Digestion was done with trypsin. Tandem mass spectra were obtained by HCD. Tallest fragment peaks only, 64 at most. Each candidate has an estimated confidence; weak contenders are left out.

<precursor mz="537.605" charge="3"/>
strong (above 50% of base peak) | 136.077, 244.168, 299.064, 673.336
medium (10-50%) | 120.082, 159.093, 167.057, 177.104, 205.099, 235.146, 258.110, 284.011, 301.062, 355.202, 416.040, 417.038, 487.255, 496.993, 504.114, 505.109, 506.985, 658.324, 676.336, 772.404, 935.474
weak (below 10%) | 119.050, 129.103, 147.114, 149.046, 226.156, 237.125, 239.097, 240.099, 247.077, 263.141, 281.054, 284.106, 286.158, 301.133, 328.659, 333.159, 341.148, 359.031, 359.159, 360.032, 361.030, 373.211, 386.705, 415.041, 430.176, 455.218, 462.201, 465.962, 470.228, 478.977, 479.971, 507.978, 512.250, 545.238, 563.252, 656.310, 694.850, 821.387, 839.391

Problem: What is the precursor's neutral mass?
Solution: M = (m/z − 1.00728) × 3 = 1609.793 Da.

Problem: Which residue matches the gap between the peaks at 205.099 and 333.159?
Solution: The gap equals 128.060 and corresponds to glutamine (Q), which has a residue mass of 128.059.

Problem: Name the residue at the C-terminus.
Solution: K, that is, lysine.

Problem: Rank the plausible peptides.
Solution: GFQETLYVWNEPK
Assignment confidence: 99%

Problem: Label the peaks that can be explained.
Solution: 120.082: Imm-F | 129.103: y1-18 | 136.077: Imm-Y | 147.114: y1 | 159.093: Imm-W | 177.104: a2 | 205.099: b2 | 226.156: y2-18 | 235.146: internal YV-28 | 240.099: internal QE-18 | 244.168: y2 | 258.110: internal QE | 263.141: internal YV | 286.158: internal VW | 301.133: internal WN | 328.659: y5-17^2 | 333.159: b3 | 341.148: internal NEP | 355.202: y3-18 | 359.159: internal QET | 373.211: y3 | 386.705: y6^2 | 430.176: internal WNE | 462.201: b4 | 470.228: y4-17 | 487.255: y4 | 545.238: b5-18 | 563.252: b5 | 656.310: y5-17 | 658.324: b6-18 | 673.336: y5 | 676.336: b6 | 694.850: y11-18^2 | 772.404: y6 | 821.387: b7-18 | 935.474: y7

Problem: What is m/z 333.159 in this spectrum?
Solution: The signal at m/z 333.159 corresponds to b3, namely the first 3 residues (GFQ), charge 1+.

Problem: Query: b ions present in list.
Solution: b2, b3, b4, b5 and b6.

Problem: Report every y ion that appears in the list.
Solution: y1, y2, y3, y4, y5, y6 and y7.